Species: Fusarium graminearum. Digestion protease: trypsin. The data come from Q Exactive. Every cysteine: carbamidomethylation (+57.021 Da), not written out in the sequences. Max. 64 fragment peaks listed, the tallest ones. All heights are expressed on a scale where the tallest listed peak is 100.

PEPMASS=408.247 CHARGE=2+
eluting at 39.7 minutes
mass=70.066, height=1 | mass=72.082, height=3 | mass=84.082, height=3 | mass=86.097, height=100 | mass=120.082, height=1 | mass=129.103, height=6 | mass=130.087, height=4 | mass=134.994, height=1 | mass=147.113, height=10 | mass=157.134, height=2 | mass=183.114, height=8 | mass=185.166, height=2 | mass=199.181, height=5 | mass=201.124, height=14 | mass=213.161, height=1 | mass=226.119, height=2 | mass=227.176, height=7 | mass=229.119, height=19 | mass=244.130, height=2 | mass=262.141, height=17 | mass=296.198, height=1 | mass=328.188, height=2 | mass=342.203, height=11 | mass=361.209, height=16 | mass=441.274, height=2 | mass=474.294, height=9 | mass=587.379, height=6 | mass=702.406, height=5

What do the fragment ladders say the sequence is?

With a charge of 2+, the precursor at m/z 408.247 amounts to 814.479 Da as a neutral molecule.

Series: y; read from: C-terminus; start: water plus a proton (19.018):
y1 147.113: +128.095 = K
y2 262.141: +115.028 = D
y3 361.209: +99.068 = V
y4 474.294: +113.085 = L/I
y5 587.379: +113.085 = L/I
y6 702.406: +115.027 = D
Step from the last y ion to MH+: 113.08 = L/I

The b-ion series, read from the N-terminus, with a start of 1.007 (one proton):
b2 229.119: +228.112 = a gap that fits D + L/I, or E + V, or M + P (order open)
b3 342.203: +113.084 = L/I

LDLLVDK matches; calculated mass 814.480 Da. The ladders do not distinguish L from I.

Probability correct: 0.99
Ion assignments:
86.097 → immonium L/I
229.119 → b2
262.141 → y2
361.209 → y3
201.124 → a2
342.203 → b3
147.113 → y1
474.294 → y4
227.176 → internal LL
587.379 → y5
129.103 → y1-H2O
702.406 → y6
199.181 → internal LL-CO
130.087 → y1-NH3
72.082 → immonium V
84.082 → immonium K-NH3
328.188 → internal LVD
244.130 → y2-H2O
441.274 → internal DLLV
185.166 → internal LV-CO
213.161 → internal LV